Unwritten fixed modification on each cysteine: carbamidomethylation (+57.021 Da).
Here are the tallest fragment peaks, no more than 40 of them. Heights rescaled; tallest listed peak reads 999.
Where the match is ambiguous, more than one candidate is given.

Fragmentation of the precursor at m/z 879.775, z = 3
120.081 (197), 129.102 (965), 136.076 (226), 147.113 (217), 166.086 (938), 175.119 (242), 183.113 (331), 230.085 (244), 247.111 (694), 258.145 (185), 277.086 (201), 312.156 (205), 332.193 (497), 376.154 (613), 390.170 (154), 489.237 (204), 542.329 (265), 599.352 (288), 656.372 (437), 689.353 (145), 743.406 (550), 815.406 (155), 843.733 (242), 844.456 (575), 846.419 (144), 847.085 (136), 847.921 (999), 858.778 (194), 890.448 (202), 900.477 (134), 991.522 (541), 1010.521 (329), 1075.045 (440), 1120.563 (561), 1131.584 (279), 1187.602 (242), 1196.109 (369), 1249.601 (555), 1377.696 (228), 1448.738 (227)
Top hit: VM[Oxidation]ELESKLNEAKEEFTSGGPLGQK, confident
Modifications: oxidation on M2; Chemical formula: C113H185N29O41S; Share of listed intensity explained: 74%; Taxon: Homo sapiens
Annotation:
120.081 197 Imm-F
129.102 965 y1-H2O
136.076 226 unknown
147.113 217 y1
166.086 938 unknown
175.119 242 unknown
183.113 331 b2-CH4SO
230.085 244 unknown
247.111 694 b2
258.145 185 y2-NH3
277.086 201 internal M[Oxidation]E
312.156 205 b3-CH4SO
332.193 497 y3
376.154 613 b3
390.170 154 internal M[Oxidation]EL
489.237 204 b4
542.329 265 y5
599.352 288 y6
656.372 437 y7
689.353 145 y13++
743.406 550 y8
815.406 155 unknown
843.733 242 unknown
844.456 575 y9
846.419 144 y16++
847.085 136 unknown
847.921 999 unknown
858.778 194 unknown
890.448 202 unknown
900.477 134 unknown
991.522 541 y10
1010.521 329 y19++
1075.045 440 y20++
1120.563 561 y11
1131.584 279 y21++
1187.602 242 y22-NH3++
1196.109 369 y22++
1249.601 555 y12
1377.696 228 y13
1448.738 227 y14

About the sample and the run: Source species: Homo sapiens. Experimental condition: clinical group: histologically normal; time: fetal; material: gut; extract: basic reversed-phase peptide fractionation; method: basic reversed-phase fractionation, LTQ Orbitrap Elite; fraction: 18. The protease used was trypsin. MS/MS fragmentation: HCD.